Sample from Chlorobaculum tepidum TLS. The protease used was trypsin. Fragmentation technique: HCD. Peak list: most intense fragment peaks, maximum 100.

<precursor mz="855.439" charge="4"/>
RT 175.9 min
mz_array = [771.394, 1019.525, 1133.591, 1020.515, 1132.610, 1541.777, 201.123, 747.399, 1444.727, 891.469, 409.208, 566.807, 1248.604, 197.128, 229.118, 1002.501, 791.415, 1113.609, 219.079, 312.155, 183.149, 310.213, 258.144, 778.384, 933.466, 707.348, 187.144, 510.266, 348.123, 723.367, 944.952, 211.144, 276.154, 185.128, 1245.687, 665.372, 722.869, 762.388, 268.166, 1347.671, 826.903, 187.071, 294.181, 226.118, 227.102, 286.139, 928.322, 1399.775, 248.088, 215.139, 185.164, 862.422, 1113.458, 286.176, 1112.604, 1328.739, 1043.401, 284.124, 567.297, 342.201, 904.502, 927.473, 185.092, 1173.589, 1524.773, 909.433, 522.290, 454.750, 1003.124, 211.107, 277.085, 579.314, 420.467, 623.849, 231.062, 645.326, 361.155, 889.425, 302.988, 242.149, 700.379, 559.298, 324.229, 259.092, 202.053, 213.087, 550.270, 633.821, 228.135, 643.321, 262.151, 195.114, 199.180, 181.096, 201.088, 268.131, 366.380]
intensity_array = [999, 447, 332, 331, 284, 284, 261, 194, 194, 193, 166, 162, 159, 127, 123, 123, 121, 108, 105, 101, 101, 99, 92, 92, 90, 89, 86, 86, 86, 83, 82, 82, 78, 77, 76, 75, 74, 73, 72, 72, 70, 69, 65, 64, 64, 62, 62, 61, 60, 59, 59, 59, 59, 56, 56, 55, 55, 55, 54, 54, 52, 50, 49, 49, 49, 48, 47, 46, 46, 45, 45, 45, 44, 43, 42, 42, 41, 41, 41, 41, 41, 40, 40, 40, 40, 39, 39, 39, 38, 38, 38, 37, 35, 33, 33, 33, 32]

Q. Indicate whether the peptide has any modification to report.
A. Yes, the peptide carries oxidation on M16.

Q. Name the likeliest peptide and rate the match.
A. DIIQNHGLQLLTAIAM(+15.99)EPPVDLSADSIRDEK - confident

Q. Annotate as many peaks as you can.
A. 771.394 y14++, 1019.525 b9, 1133.591 y10, 1132.610 b10, 1541.777 y14, 201.123 a2, 747.399 y6, 1444.727 y13, 891.469 b8, 409.208 int. PPVD, 566.807 b10++, 1248.604 y11, 197.128 int. PV, 229.118 b2, 1002.501 b9-NH3, 219.079 int. AM(+15.99), 312.155 int. PVD, 258.144 y2-H2O, 778.384 b7, 933.466 y8, 187.144 int. LT-CO, 510.266 b9++, 348.123 int. AM(+15.99)E, 723.367 y13++ 13C, 944.952 y17++, 276.154 y2, 185.128 int. AI, 1245.687 b11, 722.869 y13++, 762.388 y14-H2O++, 268.166 int. LTA-H2O, 1347.671 y12, 826.903 y15-H2O++, 187.071 int. AD, 294.181 int. PPV, 227.102 int. EP, 1399.775 b13-H2O, 215.139 int. LT, 862.422 y7, 286.176 int. LTA, 1328.739 b12-H2O, 567.297 y10++, 342.201 b3, 909.433 y16++, 522.290 int. PPVDL, 211.107 b2-H2O, 277.085 int. M(+15.99)E, 242.149 int. IQ, 700.379 b13-H2O++, 195.114 int. PP

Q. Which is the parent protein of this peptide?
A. Glucose-6-phosphate 1-dehydrogenase (zwf, Q8KBB6), residues 246 to 276.

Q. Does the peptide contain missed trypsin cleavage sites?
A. 1 skipped, after R28.

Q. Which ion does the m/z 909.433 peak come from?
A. m/z 909.433: y16++, the last 16 residues (MEPPVDLSADSIRDEK), charge 2+.